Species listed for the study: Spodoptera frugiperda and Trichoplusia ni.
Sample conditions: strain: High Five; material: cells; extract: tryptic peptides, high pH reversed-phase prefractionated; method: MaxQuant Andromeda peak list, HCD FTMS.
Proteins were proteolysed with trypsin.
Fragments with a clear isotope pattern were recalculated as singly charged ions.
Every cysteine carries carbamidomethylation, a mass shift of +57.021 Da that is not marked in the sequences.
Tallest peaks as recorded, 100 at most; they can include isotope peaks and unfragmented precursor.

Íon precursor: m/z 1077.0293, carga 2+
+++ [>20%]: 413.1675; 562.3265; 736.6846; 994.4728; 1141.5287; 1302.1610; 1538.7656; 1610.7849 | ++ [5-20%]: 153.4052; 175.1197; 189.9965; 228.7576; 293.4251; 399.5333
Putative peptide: DVSEIAGLQVFSFGQEGVDR (60%)
Neutral mass: 2152.044 Da
Fragment ions:
175.1197,y1
413.1675,b4-H2O
994.4728,y9
1141.5287,y10
1538.7656,y14